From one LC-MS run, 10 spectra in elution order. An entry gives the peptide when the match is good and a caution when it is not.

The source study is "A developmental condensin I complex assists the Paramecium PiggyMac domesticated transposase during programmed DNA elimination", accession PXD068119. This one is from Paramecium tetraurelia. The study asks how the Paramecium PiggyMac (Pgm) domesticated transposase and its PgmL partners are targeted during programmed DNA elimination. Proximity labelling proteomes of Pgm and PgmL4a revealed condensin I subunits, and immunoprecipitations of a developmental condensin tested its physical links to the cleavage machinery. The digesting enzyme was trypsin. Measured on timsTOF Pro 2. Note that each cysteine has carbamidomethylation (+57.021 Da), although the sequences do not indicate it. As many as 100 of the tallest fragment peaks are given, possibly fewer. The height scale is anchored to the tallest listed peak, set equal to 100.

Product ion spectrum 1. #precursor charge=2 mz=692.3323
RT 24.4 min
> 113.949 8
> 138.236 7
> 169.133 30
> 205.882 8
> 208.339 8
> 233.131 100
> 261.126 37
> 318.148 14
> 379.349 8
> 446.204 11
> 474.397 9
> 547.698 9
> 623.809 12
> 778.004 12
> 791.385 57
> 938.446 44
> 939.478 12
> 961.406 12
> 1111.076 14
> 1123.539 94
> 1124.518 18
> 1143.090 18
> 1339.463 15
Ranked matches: {"M(ox)IGQFSQQETAK": "90%"}
PTMs: oxidation on M1; Calculated monoisotopic mass: 1382.6500 Da; Backbone bonds with an ion: 4 of 11; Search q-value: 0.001
Peak identities: a2 233.13, b2 261.13, b3 318.15, b4 446.20, y7 791.39, y8 938.45, y10 1123.54

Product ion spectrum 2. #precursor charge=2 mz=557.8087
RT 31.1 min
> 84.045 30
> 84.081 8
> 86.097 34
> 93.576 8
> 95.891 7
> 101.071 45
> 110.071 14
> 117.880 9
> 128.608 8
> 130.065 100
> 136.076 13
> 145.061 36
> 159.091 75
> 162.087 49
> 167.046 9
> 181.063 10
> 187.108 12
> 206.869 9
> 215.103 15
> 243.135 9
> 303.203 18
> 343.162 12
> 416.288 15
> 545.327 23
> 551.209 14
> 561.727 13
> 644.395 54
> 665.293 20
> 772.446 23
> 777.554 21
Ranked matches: {"VDQQVEIGVK": "99%"}
PTMs: none; Calculated monoisotopic mass: 1113.6030 Da; Backbone bonds with an ion: 6 of 9; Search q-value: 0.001
Peak identities: imm(E-H2O) 84.05, imm(K-NH3) 84.08, imm(L/I) 86.10, imm(Q) 101.07, a2 187.11, b2 215.10, y3 303.20, b3 343.16, y4 416.29, y5 545.33, y6 644.40, y7 772.45

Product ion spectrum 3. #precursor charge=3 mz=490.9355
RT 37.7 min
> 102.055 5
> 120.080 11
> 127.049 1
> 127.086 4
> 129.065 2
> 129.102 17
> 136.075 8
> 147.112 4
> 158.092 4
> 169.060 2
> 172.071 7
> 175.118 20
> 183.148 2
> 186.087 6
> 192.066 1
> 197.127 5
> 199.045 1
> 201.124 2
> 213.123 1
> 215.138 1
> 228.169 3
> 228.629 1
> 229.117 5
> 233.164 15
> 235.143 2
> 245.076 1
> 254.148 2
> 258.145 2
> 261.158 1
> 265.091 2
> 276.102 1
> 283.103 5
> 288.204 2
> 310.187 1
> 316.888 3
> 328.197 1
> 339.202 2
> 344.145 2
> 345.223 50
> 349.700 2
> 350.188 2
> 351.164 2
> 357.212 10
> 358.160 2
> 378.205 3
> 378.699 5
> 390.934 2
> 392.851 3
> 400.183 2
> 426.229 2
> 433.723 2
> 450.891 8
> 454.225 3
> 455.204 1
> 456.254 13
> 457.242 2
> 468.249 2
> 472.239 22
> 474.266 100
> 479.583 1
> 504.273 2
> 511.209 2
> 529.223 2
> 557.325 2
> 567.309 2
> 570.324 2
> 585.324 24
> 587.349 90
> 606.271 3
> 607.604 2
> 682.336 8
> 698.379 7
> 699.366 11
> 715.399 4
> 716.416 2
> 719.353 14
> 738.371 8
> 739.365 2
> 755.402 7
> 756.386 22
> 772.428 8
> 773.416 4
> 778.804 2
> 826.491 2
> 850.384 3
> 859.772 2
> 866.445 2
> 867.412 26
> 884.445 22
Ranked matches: {"KVEDLNGQIEGLR": "99%"}
PTMs: none; Calculated monoisotopic mass: 1469.7838 Da; Backbone bonds with an ion: 11 of 12; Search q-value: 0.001
Peak identities: imm(E) 102.06, y1-NH3 158.09, int NG 172.07, y1 175.12, int GQ 186.09, int VE-CO 201.12, b2 228.17, y4-H2O++ 228.63, int VE 229.12, int ED 245.08, y2 288.20, y3-NH3 328.20, b3-H2O 339.20, int VED 344.15, y3 345.22, b6++ 350.19, b3 357.21, int EDL 358.16, y7-NH3++ 378.21, b7++ 378.70, int DLNG 400.18, b8-H2O++ 433.72, b4-H2O 454.23, y4-H2O 456.25, y4-NH3 457.24, b4 472.24, y4 474.27, a5 557.33, b5-H2O 567.31, y5-NH3 570.32, b5 585.32, y5 587.35, b6-NH3 682.34, y6-NH3 698.38, b6 699.37, b7-H2O 738.37, b7-NH3 739.37, y7-NH3 755.40, b7 756.39, y7 772.43, b8-NH3 867.41, b8 884.45

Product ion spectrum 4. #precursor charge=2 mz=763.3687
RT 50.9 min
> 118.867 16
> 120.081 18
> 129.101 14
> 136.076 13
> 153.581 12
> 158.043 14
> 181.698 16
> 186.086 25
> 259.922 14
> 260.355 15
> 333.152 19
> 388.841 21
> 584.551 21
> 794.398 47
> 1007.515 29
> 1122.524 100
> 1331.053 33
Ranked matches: {"ANFADNVYQEVGAK": "90%"}
PTMs: none; Calculated monoisotopic mass: 1524.7209 Da; Backbone bonds with an ion: 5 of 13; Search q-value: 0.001
Peak identities: imm(F) 120.08, y1-H2O 129.10, imm(Y) 136.08, b2 186.09, b3 333.15, y7 794.40, y9 1007.52, y10 1122.52

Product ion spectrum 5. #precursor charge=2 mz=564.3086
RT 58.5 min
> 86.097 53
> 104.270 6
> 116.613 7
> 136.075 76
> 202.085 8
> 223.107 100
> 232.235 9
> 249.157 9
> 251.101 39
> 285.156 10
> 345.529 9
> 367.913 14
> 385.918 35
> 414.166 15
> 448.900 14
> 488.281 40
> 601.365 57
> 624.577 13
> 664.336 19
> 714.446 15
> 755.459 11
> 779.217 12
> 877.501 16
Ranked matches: {"SYYILGNLGK": "90%"}
PTMs: none; Calculated monoisotopic mass: 1126.6023 Da; Backbone bonds with an ion: 4 of 9; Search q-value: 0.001
Peak identities: imm(L/I) 86.10, imm(Y) 136.08, a2 223.11, b2 251.10, int LGN 285.16, b3 414.17, y5 488.28, y6 601.37, y7 714.45, y8 877.50

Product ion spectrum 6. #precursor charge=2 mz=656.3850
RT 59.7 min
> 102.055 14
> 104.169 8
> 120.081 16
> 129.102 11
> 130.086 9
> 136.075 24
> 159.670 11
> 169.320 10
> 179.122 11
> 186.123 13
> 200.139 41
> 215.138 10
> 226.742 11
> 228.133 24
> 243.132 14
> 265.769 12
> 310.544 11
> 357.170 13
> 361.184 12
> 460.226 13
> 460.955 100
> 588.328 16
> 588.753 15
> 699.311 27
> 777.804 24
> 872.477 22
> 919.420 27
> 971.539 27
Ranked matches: {"NLIVNGIVLNDK": "90%"}
PTMs: none; Calculated monoisotopic mass: 1310.7558 Da; Backbone bonds with an ion: 4 of 11; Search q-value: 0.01
Peak identities: y1-H2O 129.10, y1-NH3 130.09, a2 200.14, b2 228.13, y5 588.33, y8 872.48, y9 971.54

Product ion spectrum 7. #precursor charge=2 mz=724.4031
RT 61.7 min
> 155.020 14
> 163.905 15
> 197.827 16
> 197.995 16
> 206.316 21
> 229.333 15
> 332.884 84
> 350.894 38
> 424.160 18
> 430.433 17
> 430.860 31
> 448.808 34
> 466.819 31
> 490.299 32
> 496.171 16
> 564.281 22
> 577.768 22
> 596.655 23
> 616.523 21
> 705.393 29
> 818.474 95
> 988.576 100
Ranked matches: {"QALM(ox)GIISQPFVK": "90%"}
PTMs: oxidation on M4; Calculated monoisotopic mass: 1446.7905 Da; Backbone bonds with an ion: 4 of 12; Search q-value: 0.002
Peak identities: y4 490.30, y6 705.39, y7 818.47, y9 988.58

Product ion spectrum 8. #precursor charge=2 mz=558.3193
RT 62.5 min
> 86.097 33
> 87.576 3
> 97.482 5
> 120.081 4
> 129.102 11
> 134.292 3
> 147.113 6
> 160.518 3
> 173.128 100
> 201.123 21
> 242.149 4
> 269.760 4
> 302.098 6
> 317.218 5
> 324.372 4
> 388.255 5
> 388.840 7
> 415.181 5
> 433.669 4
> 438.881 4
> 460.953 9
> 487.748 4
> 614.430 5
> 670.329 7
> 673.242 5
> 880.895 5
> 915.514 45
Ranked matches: {"SIDDALIAAVK": "99%"}
PTMs: none; Calculated monoisotopic mass: 1114.6234 Da; Backbone bonds with an ion: 4 of 10; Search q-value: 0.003
Peak identities: imm(L/I) 86.10, y1-H2O 129.10, y1 147.11, a2 173.13, b2 201.12, int AAV 242.15, int DDA 302.10, y3 317.22, y4 388.26, int IDDA 415.18, y9 915.51

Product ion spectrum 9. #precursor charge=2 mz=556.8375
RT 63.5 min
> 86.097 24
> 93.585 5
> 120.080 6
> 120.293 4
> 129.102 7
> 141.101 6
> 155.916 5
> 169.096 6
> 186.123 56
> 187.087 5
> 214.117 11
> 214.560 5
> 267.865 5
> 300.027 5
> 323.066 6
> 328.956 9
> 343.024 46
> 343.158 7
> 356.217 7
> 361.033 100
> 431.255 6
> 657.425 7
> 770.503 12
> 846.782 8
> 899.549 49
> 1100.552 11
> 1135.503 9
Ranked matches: {"NVELLLLGNK": "90%"}
PTMs: none; Calculated monoisotopic mass: 1111.6601 Da; Backbone bonds with an ion: 4 of 9; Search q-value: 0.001
Peak identities: imm(L/I) 86.10, y1-H2O 129.10, a2 186.12, b2 214.12, b3 343.16, int ELL 356.22, y4 431.26, y6 657.43, y7 770.50, y8 899.55

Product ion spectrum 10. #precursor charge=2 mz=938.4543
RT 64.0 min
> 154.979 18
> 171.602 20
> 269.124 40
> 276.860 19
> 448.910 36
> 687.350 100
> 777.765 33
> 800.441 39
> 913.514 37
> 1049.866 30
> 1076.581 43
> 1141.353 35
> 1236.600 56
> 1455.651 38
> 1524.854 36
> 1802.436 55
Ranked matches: {"EEPGNICYIIGGNNIGR": "45%", "EEPGNLCYIIGGNNIGR": "45%"}
Peak identities (best match): int PGN 269.12, y7 687.35, y8 800.44, y9 913.51, y10 1076.58, y11 1236.60